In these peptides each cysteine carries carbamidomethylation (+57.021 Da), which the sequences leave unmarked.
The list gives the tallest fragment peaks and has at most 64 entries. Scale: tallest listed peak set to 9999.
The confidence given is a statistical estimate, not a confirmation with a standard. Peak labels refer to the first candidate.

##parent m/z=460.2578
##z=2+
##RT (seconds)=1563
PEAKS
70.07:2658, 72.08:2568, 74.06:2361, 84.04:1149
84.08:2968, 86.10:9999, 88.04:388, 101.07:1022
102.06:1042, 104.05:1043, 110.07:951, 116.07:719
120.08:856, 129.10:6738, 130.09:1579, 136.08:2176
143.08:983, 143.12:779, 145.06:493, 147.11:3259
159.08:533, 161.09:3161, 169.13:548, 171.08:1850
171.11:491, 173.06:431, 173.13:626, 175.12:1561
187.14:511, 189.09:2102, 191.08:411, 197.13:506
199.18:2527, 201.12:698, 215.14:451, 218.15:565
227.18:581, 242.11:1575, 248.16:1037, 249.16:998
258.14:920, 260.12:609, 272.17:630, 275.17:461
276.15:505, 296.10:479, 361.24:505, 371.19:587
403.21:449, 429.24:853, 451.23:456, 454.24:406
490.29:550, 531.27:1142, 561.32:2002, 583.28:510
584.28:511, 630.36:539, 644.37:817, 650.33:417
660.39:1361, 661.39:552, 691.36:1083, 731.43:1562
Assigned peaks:
- 147.11: y1 +K
- 248.16: y2 +T
- 361.24: y3 +I
- 490.29: y4 +E
- 561.32: y5 +A
- 660.39: y6 +V
- 731.43: y7 +A
- 189.09: b2 +TS
- 260.12: b3 +A
- 129.10: y1-18
- 130.09: y1-17
- 171.08: b2-18
- 242.11: b3-18
- 74.06: a1
- 161.09: a2
- 143.12: int(AV-28)
- 159.08: int(SA)
- 171.11: int(AV)
- 187.14: int(IT-28)
- 197.13: int(IT-18)
- 215.14: int(IT)
- 258.14: int(SAV)
- 371.19: int(AVAE)
- 72.08: immonium V
- 84.04: immonium E-18
- 84.08: immonium K-17
- 86.10: immonium L/I
- 102.06: immonium E
Best hit: TSAVAEITK
Estimated confidence: 99%
Matched intensity: 64%
Backbone bonds with an ion: 7 of 8
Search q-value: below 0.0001
Observed mass: 918.501 Da

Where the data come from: Species of origin: Nasonia vitripennis. Protease for the digest: trypsin. Run on Q Exactive HF.